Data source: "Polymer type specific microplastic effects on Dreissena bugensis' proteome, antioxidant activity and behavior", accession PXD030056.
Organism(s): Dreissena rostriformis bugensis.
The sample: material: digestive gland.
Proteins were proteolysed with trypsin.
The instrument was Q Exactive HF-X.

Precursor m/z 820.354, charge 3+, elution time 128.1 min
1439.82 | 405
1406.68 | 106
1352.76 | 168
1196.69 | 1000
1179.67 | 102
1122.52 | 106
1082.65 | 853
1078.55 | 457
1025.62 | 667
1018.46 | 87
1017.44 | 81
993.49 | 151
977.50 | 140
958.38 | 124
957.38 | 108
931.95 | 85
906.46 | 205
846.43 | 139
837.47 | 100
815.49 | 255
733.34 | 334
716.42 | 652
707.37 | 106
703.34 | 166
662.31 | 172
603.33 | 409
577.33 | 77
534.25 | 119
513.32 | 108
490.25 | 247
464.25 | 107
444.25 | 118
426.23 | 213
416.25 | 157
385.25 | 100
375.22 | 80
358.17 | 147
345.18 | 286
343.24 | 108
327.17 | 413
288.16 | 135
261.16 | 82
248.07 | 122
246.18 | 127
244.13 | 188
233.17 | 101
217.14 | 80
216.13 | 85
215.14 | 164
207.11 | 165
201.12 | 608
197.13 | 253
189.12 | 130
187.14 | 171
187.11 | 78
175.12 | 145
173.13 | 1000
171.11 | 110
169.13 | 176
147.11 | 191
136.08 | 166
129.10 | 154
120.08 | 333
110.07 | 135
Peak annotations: 175.12 [y1]; 534.25 [y4]; 662.31 [y5]; 733.34 [y6]; 846.43 [y7]; 993.49 [y8]; 248.07 [b2]; 120.08 [imm(F)]
Likeliest peptide: SC[Carbamidomethyl]LDLVGEC[Carbamidomethyl]GDMEFLAQQAC[Carbamidomethyl]R
Confidence: very likely, 90%
Monoisotopic mass: 2458.0385 Da
Backbone bonds with an ion: 7 of 20
Residues whose order the peaks leave open: S1-C2, L3-E13, Q18-C20
Probable co-eluting peptide: TVSGVNGPLVILDEVK (2+), giving 147.11 [y1]; 201.12 [b2]; 246.18 [y2]; 288.16 [b3]; 345.18 [b4]; 375.22 [y3]; 444.25 [b5]; 603.33 [y5]; 716.42 [y6]; 815.49 [y7]; 1025.62 [y9]; 1082.65 [y10]; 1196.69 [y11]; 1439.82 [y14]